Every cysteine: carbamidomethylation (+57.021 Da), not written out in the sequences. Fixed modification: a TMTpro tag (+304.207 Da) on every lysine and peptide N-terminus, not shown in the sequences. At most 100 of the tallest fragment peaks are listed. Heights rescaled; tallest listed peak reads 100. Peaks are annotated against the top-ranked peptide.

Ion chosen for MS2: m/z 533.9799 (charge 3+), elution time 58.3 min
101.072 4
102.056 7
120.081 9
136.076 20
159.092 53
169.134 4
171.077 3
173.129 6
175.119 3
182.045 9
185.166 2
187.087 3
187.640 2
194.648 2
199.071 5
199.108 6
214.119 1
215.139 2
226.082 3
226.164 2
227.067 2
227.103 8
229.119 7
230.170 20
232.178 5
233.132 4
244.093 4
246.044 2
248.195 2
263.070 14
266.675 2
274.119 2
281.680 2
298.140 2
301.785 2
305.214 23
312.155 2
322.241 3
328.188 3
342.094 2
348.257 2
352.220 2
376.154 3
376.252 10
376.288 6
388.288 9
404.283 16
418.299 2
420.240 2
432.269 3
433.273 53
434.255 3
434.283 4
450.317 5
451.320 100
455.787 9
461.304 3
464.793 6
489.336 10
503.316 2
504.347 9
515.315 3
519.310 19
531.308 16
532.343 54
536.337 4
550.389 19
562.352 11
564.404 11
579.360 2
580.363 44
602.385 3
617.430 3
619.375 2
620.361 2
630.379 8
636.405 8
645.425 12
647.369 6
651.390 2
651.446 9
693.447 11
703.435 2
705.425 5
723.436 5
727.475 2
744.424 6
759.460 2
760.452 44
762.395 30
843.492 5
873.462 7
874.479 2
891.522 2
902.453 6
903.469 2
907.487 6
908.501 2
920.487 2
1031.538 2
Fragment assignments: 451.320 y1, 226.164 y1(2+), 580.363 y2, 693.447 y3, 433.273 b1, 532.343 b2, 645.425 b3, 760.452 b4, 907.487 b5, 562.352 y2-H2O, 281.680 y2-H2O(2+), 515.315 b2-NH3, 843.492 b5-CH4SO, 504.347 a2, 617.430 a3, 328.188 int(VLD), 376.154 int(LDM[Oxidation]), 101.072 immonium Q, 102.056 immonium E, 305.214 cleaved tag
Proposed sequence: QVLDM[Oxidation]IEK
Est. probability: 99%
Mods: oxidation on M5
Molecular formula: C58[13C]14H124N12[15N]4O21S
Theoretical neutral mass: 1598.9199 Da
Mass error: -1.3 ppm
Cleavages seen: 7 of 7

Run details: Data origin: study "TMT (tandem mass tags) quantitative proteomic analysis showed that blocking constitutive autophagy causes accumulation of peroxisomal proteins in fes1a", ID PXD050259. Taxonomy: Arabidopsis thaliana. The digestion used trypsin. Spectra from Q Exactive HF, fragmentation method HCD.